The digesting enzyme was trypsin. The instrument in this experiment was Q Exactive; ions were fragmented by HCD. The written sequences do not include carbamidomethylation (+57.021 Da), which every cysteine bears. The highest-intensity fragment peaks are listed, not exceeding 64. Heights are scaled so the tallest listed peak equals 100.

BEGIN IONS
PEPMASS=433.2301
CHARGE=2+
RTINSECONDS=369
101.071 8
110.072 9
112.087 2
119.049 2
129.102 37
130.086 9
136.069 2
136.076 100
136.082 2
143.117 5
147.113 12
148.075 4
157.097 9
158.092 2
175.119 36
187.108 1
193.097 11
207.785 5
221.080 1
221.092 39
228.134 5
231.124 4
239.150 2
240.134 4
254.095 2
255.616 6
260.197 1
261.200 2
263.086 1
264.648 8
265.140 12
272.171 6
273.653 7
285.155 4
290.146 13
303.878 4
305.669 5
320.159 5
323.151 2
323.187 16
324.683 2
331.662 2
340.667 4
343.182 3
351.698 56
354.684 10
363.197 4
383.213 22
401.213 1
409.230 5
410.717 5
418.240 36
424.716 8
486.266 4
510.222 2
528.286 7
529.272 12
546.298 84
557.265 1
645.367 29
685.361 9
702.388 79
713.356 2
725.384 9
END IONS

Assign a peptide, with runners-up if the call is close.
1. YGVQKDR - 0.99

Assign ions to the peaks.
175.119 y1 | 290.146 y2 | 418.240 y3 | 546.298 y4 | 273.653 y4²⁺ | 645.367 y5 | 323.187 y5²⁺ | 702.388 y6 | 351.698 y6²⁺ | 221.092 b2 | 320.159 b3 | 158.092 y1-NH3 | 401.213 y3-NH3 | 528.286 y4-H2O | 529.272 y4-NH3 | 264.648 y4-H2O²⁺ | 265.140 y4-NH3²⁺ | 685.361 y6-NH3 | 343.182 y6-NH3²⁺ | 193.097 a2 | 424.716 precursor-NH3²⁺ | 129.102 internal-GV-CO | 157.097 internal-GV | 228.134 internal-VQ | 285.155 internal-GVQ | 101.071 Q immonium | 112.087 R-NH3 immonium | 136.076 Y immonium

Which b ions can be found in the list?
b2 and b3.